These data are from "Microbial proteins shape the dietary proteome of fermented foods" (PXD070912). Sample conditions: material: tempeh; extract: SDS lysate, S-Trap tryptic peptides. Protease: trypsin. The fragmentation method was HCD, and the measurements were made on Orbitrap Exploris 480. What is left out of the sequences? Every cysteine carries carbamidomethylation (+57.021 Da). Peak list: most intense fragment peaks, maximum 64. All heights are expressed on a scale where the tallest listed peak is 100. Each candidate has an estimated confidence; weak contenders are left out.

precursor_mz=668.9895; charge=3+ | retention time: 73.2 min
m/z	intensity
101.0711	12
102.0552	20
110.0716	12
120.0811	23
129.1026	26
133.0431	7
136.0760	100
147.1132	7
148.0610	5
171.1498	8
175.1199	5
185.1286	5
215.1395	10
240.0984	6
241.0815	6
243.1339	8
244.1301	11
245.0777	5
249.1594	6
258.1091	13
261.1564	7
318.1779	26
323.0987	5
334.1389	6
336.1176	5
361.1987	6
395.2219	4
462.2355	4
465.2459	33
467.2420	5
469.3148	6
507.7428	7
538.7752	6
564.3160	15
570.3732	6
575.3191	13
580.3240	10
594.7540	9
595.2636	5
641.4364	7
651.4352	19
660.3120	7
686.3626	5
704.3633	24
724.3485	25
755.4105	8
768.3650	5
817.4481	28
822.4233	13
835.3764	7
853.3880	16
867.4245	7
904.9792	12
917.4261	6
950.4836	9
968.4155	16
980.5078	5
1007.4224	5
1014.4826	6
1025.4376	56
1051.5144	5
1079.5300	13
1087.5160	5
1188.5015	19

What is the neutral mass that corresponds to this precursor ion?
It is 2003.947 Da, since (m/z − 1.00728) × 3 gives that value.

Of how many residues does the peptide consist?
Peptide length = 18 residues.

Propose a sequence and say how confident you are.
IEKDFALYGDECVFGGGK
Reliability: 0.99

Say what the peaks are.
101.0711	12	unassigned
102.0552	20	Imm-E
110.0716	12	unassigned
120.0811	23	Imm-F
129.1026	26	y1-H2O
133.0431	7	Imm-C(cam)
136.0760	100	Imm-Y
147.1132	7	y1
148.0610	5	unassigned
171.1498	8	unassigned
175.1199	5	unassigned
185.1286	5	int AL
215.1395	10	a2
240.0984	6	unassigned
241.0815	6	unassigned
243.1339	8	b2
244.1301	11	y3-NH3
245.0777	5	int DE
249.1594	6	unassigned
258.1091	13	unassigned
261.1564	7	y3
318.1779	26	y4
323.0987	5	unassigned
334.1389	6	int DFA
336.1176	5	int YGD
361.1987	6	unassigned
395.2219	4	unassigned
462.2355	4	int KDFA
465.2459	33	y5
467.2420	5	unassigned
469.3148	6	unassigned
507.7428	7	unassigned
538.7752	6	unassigned
564.3160	15	y6
570.3732	6	unassigned
575.3191	13	unassigned
580.3240	10	unassigned
594.7540	9	y11++
595.2636	5	unassigned
641.4364	7	unassigned
651.4352	19	unassigned
660.3120	7	unassigned
686.3626	5	unassigned
704.3633	24	b6
724.3485	25	y7
755.4105	8	unassigned
768.3650	5	unassigned
817.4481	28	b7
822.4233	13	unassigned
835.3764	7	y8-H2O
853.3880	16	y8
867.4245	7	unassigned
904.9792	12	unassigned
917.4261	6	unassigned
950.4836	9	unassigned
968.4155	16	y9
980.5078	5	b8
1007.4224	5	y10-H2O
1014.4826	6	unassigned
1025.4376	56	y10
1051.5144	5	unassigned
1079.5300	13	unassigned
1087.5160	5	unassigned
1188.5015	19	y11

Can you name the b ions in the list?
b2, b6, b7 and b8.

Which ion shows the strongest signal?
m/z 136.0760: Imm-Y, the immonium ion of tyrosine.

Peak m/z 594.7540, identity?
m/z: 594.7540 | Ion: y11++ | Description: the last 11 residues (YGDECVFGGGK), charge 2+

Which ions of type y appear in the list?
y1, y3, y4, y5, y6, y7, y8, y9, y10 and y11.